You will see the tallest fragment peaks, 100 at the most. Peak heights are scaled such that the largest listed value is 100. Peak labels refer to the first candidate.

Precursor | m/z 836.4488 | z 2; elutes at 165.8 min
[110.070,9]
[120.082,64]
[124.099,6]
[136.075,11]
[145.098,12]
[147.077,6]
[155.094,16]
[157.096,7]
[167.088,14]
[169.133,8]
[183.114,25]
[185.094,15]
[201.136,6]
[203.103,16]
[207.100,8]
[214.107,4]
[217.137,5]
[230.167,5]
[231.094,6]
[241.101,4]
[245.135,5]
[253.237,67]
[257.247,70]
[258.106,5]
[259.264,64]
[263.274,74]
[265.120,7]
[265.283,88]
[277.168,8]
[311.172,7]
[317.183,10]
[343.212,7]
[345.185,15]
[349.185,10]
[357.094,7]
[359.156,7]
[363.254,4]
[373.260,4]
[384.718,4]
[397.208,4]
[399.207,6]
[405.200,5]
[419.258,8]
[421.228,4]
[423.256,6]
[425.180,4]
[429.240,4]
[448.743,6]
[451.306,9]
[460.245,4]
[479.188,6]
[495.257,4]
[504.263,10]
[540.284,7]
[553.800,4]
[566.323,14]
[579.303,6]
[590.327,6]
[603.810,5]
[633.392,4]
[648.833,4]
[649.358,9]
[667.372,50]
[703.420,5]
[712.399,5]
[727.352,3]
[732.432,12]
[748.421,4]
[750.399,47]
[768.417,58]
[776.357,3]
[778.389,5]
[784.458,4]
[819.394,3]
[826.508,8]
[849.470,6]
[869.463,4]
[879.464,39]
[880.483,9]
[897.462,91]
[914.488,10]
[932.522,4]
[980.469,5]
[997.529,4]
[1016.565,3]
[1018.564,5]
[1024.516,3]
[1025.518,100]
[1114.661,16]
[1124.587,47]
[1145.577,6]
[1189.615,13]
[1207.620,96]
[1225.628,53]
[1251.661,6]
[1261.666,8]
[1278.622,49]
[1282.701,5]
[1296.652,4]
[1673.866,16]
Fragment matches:
ion	m/z
imm(F)	120.082
int TT	203.103
int EQ	258.106
int TEQ	359.156
b1	419.258
b2	566.323
b3-H2O	649.358
b3	667.372
b4-H2O	750.399
b4	768.417
a5	869.463
b5	897.462
a6	997.529
b6	1025.518
b7	1124.587
b8-H2O	1207.620
b8	1225.628
Top candidate: (tmtpro)-NFTTEQVTAMLL
Estimated probability: 99%
Other candidates: none
Molecular formula: C68[13C]7H123N15[15N]2O23S; Monoisotopic mass: 1670.8874 Da; Mass error: -2.6 ppm; Explained intensity: 40%; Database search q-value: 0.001; Precursor neutral mass: 1670.883 Da; Specificity: one end was not made by the enzyme; Stretches of unproven order: A9-L12

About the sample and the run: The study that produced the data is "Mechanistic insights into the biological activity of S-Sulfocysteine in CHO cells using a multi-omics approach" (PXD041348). Species of origin: Cricetulus griseus. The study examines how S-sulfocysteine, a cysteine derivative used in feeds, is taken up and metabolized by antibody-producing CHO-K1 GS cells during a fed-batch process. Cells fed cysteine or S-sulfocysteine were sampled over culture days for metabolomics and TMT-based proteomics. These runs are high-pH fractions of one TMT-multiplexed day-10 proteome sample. Recorded for this sample: run type: fraction series; strain: CHO-K1 GS; material: cells; extract: tryptic peptides, high pH reversed-phase fraction; fraction: fraction 3. The protease used was trypsin. The experiment used timsTOF Pro as its mass spectrometer.